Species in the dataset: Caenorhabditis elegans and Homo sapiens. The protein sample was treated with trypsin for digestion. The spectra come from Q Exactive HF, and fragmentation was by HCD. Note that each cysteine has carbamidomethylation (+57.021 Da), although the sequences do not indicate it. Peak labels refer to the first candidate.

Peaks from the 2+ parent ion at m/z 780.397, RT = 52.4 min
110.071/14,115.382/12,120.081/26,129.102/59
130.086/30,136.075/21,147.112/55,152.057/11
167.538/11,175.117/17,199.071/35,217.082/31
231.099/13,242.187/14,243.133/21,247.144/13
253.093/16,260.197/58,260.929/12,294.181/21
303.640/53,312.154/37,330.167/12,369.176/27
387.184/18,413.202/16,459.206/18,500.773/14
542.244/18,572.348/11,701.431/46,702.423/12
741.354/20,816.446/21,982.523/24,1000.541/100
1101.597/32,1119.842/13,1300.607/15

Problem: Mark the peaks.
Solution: {"y_1 +K": 147.112, "y_2 +I": 260.197, "y_6": 701.431, "y_7 +N[Deamidated]": 816.446, "y_9 +PS": 1000.541, "y_9++": 500.773, "y_10 +T": 1101.597, "b_2 +ES": 217.082, "b_3 +L": 330.167, "b_4 +E": 459.206, "b_12": 1300.607, "y_1-H2O": 129.102, "y_1-NH3": 130.086, "y_2-H2O": 242.187, "y_9-H2O": 982.523, "b_2-H2O": 199.071, "b_3-H2O": 312.154, "b_5-H2O": 542.244, "int ET": 231.099, "int LE": 243.133}

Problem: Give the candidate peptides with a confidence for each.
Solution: ESLETPSN[Deamidated]GRIDIK
Confidence: 0.98

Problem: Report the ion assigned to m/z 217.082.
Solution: Ion b_2 is the peak at m/z 217.082: the first 2 residues (ES), charge 1+.

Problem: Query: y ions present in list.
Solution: y1, y2, y6, y7, y9 and y10.

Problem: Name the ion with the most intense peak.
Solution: m/z 1000.541 = y_9; the last 9 residues (PSNGRIDIK), charge 1+.

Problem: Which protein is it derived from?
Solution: Sterol O-acyltransferase 1 (SOAT1, P35610, Homo sapiens), residues 32 to 45.